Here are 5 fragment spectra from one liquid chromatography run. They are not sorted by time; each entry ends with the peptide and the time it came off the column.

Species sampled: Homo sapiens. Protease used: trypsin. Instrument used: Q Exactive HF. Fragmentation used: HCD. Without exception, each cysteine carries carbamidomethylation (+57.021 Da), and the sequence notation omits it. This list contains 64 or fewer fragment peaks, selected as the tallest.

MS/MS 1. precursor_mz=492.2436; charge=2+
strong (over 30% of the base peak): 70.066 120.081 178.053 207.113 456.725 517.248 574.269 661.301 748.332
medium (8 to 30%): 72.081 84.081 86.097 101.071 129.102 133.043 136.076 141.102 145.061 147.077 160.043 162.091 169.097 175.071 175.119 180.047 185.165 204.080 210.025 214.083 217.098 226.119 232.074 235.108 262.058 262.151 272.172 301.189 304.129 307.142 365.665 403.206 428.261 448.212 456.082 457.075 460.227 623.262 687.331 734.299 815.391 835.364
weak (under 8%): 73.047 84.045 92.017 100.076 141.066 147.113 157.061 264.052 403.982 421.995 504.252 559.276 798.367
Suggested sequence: APQQEEGPK 0.99
Annotation:
y8 2+ 456.725
P immonium 70.066
Q immonium 101.071
y1-H2O 129.102
y6 687.331
a2 141.102
y8-NH3 2+ 448.212
K-NH3 immonium 84.081
b2 169.097
y7 815.391
y3 301.189
y7-NH3 798.367
y1 147.113
E-H2O immonium 84.045
y5 559.276
Apparently also in the isolation window: FSSSGGGGGGGR/2 at m/z 491.72, with y1 175.119, b2 235.108, y5 403.206, y6 460.227, y7 517.248, y8 574.269, y9 661.301, y10 748.332, y11 835.364
Retention time: 16.3 min

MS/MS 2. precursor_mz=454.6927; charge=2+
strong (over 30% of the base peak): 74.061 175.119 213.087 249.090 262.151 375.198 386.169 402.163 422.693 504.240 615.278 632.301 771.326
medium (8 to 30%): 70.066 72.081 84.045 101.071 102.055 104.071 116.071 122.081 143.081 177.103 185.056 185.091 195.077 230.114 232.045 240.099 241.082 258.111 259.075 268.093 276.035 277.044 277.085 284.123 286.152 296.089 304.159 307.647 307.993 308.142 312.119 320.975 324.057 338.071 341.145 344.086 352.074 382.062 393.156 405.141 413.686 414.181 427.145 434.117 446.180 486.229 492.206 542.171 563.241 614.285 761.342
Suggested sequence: M(+15.99)EQEAER 0.99
Annotation:
precursor-CH4SO 2+ 422.693
y5 632.301
y4 504.240
y1 175.119
a2 249.090
y3 375.198
y5-NH3 615.278
b2-CH4SO 213.087
y6 761.342
y2 304.159
E-H2O immonium 84.045
b2 277.085
b2-H2O 259.075
Q immonium 101.071
y5-NH3 2+ 308.142
E immonium 102.055
precursor-NH3 2+ 446.180
y4-H2O 486.229
y5-H2O 614.285
b3-CH4SO 341.145
b3 405.141
y2-H2O 286.152
y5-H2O 2+ 307.647
Retention time: 9.1 min

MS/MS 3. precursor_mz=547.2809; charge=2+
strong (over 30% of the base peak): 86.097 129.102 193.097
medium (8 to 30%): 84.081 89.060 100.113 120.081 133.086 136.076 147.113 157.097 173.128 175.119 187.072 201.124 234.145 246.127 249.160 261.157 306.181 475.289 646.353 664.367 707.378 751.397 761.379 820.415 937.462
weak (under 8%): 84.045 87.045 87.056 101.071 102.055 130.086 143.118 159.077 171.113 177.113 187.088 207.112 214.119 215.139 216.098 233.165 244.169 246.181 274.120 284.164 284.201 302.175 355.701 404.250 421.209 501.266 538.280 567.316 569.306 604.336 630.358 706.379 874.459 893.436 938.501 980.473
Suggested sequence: LSGEAFDINK 0.99
Annotation:
L/I immonium 86.097
y1-H2O 129.102
F immonium 120.081
a2 173.128
y1 147.113
b2 201.124
y2 261.157
K-NH3 immonium 84.081
y6 707.378
y8 893.436
N immonium 87.056
y9 980.473
E immonium 102.055
E-H2O immonium 84.045
y1-NH3 130.086
precursor-H2O 2+ 538.280
Retention time: 47.5 min

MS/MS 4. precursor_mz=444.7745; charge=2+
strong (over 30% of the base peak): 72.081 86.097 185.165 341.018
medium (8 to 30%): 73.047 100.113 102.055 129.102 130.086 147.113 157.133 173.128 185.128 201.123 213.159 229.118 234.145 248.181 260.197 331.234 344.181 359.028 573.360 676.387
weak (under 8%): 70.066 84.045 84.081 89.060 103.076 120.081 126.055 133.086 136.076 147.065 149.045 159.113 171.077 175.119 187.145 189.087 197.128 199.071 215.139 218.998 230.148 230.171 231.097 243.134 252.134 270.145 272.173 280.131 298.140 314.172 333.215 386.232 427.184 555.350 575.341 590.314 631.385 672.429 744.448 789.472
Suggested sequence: VLTELVSK 0.99
Annotation:
V immonium 72.081
L/I immonium 86.097
a2 185.165
y1 147.113
y6 676.387
y1-H2O 129.102
int LTE 344.181
E immonium 102.055
b2 213.159
y2 234.145
y1-NH3 130.086
K-NH3 immonium 84.081
int TE 231.097
y7 789.472
y3 333.215
E-H2O immonium 84.045
y4-NH3 2+ 215.139
int EL 243.134
y5 575.341
y7-H2O 2+ 386.232
Retention time: 48.3 min

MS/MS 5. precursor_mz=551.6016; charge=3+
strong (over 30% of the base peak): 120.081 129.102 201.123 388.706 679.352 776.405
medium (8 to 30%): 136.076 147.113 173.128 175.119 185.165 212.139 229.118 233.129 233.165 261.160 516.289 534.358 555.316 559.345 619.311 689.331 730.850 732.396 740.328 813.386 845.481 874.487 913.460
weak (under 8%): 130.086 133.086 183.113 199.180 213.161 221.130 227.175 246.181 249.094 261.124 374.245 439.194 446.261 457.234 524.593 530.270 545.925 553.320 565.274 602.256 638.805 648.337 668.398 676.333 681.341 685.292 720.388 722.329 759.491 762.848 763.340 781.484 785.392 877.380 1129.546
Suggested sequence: KM(+15.99)TFSEHPYNNLR 0.99
Annotation:
y6 776.405
y6 2+ 388.706
F immonium 120.081
y5 679.352
y4 516.289
y1 175.119
y12-CH4SO 2+ 730.850
y11 2+ 689.331
int PY-CO 233.129
b6 740.328
Y immonium 136.076
b2-CH4SO 212.139
y7 913.460
b7-CH4SO 813.386
y10 2+ 638.805
y7 2+ 457.234
y12 2+ 762.848
precursor-NH3 3+ 545.925
b7 2+ 439.194
precursor-CH4SO 3+ 530.270
b6-CH4SO 676.333
b7 877.380
y9 2+ 565.274
y9 1129.546
int PY 261.124
Retention time: 54.3 min